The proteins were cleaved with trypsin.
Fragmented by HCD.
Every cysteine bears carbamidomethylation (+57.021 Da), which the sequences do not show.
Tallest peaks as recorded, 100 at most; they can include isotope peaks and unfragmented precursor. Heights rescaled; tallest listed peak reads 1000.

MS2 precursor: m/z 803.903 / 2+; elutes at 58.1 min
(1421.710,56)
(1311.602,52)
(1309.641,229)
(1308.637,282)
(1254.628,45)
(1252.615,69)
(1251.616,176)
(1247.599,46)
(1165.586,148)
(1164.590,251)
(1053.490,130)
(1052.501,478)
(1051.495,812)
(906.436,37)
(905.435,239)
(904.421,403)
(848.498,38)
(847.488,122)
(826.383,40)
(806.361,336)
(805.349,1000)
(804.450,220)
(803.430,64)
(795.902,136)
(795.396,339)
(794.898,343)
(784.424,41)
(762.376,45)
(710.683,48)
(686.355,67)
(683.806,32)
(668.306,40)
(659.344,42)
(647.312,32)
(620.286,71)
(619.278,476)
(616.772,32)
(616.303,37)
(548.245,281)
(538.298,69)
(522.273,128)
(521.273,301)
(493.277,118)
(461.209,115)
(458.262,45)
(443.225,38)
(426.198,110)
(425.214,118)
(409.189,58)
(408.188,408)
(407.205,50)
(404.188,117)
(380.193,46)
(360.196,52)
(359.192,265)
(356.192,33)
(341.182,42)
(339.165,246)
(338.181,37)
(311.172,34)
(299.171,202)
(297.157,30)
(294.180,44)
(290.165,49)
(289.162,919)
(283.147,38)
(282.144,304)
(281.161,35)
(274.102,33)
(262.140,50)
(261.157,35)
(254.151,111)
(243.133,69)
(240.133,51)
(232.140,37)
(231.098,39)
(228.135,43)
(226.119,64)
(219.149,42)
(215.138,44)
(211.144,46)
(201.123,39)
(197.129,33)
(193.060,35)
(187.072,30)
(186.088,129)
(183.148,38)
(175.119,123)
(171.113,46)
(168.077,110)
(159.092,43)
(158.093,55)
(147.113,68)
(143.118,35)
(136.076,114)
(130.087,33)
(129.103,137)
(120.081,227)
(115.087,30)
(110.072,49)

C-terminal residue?
Arginine, R.

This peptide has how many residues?
Its length is 16 residues.

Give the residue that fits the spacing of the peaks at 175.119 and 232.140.
The spacing comes out at 57.021. That corresponds to glycine (G), residue mass 57.021.

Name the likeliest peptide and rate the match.
QGLGSIFVWASGN(deam)GGR
Posterior probability: 99%
Competing matches: none

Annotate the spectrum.
120.081 -> immonium F; 143.118 -> int. GL-CO; 158.093 -> a2; 159.092 -> immonium W; 168.077 -> b2-H2O; 171.113 -> int. GL; 175.119 -> y1; 186.088 -> b2; 201.123 -> int. SI; 228.135 -> int. GLG; 232.140 -> y2; 281.161 -> b3-H2O; 282.144 -> b3-NH3; 283.147 -> b3-NH3 isotope; 289.162 -> y3; 290.165 -> y3 isotope; 299.171 -> b3; 338.181 -> b4-H2O; 339.165 -> b4-NH3; 356.192 -> b4; 404.188 -> y4; 425.214 -> b5-H2O; 426.198 -> b5-NH3; 443.225 -> b5; 461.209 -> y5; 538.298 -> b6-H2O; 548.245 -> y6; 619.278 -> y7; 620.286 -> y7 isotope; 686.355 -> b7-NH3; 784.424 -> b8-H2O; 794.898 -> precursor-H2O 2+; 795.396 -> precursor-H2O 2+ isotope; 795.902 -> precursor-H2O 2+ 2nd isotope; 904.421 -> y9; 1051.495 -> y10; 1052.501 -> y10 isotope; 1164.590 -> y11; 1165.586 -> y11 isotope; 1251.616 -> y12; 1252.615 -> y12 isotope; 1308.637 -> y13; 1309.641 -> y13 isotope; 1421.710 -> y14

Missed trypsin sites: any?
Zero.

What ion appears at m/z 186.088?
The identity of the m/z 186.088 peak is b2: the first 2 residues (QG), charge 1+.

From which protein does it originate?
Proprotein convertase subtilisin/kexin type 6 (PCSK6, P29122), residues 335 to 350.